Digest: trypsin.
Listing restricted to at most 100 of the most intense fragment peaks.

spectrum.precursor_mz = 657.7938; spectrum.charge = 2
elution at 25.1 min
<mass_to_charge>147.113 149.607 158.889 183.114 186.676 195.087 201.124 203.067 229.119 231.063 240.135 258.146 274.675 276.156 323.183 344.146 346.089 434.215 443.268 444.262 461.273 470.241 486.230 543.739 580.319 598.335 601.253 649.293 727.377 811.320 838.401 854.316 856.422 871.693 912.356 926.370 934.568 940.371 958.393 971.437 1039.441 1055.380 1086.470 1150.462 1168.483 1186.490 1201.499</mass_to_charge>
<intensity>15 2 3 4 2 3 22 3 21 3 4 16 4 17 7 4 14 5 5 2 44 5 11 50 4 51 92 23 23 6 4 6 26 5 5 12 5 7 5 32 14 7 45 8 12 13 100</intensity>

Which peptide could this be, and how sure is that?
IDDDEEHGKEK
Confidence: 99%

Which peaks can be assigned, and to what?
{"y1+": 147.11, "internal-HG": 195.09, "a2+": 201.12, "internal-DD-CO": 203.07, "b2+": 229.12, "internal-DD": 231.06, "y2-H2O+": 258.15, "y2+": 276.16, "internal-HGK": 323.18, "b3+": 344.15, "internal-DDD": 346.09, "y4-H2O+": 443.27, "y4+": 461.27, "y8++": 486.23, "y9++": 543.74, "y5-H2O+": 580.32, "y5+": 598.34, "y10++": 601.25, "prec-NH3++": 649.29, "y6+": 727.38, "y7-H2O+": 838.40, "b7+": 854.32, "y7+": 856.42, "y8+": 971.44, "b9+": 1039.44, "y9+": 1086.47, "b10-H2O+": 1150.46, "b10+": 1168.48, "y10+": 1201.50}

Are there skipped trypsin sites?
Missed after K9; count 1.

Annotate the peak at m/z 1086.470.
The peak at m/z 1086.470 belongs to y9+, i.e. the last 9 residues (DDEEHGKEK), charge 1+.

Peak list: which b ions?
b2, b3, b7, b9 and b10.

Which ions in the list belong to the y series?
y1, y2, y4, y5, y6, y7, y8, y9 and y10.